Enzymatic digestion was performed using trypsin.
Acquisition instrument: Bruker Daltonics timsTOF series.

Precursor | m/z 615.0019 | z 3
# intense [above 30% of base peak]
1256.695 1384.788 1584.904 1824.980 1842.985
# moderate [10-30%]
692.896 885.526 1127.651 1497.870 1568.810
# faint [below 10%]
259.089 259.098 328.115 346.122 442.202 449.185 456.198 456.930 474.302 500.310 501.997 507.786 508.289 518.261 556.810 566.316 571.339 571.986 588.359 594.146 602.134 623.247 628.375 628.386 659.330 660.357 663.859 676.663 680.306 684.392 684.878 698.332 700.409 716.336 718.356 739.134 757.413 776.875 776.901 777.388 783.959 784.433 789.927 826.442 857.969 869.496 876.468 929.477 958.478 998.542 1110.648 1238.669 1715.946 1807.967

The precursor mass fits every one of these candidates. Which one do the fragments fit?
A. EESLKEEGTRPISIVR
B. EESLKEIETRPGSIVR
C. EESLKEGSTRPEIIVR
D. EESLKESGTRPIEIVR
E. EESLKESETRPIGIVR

The answer is B. b and y ions matched: 10 for A, 14 for B, 9 for C, 9 for D and 9 for E.

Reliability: secure, 99%
Peak assignments: 259.089 b2+, 328.115 b3-H2O+, 346.122 b3+, 474.302 y4+, 507.786 y9++, 508.289 y9++ isotope, 571.986 y15+++, 628.375 y6+, 692.896 y12++, 698.332 b6-H2O+, 716.336 b6+, 776.901 b14-NH3++, 885.526 y8+, 958.478 b8+, 1127.651 y10+, 1238.669 y11-H2O+, 1256.695 y11+, 1384.788 y12+, 1497.870 y13+, 1584.904 y14+, 1842.985 precursor+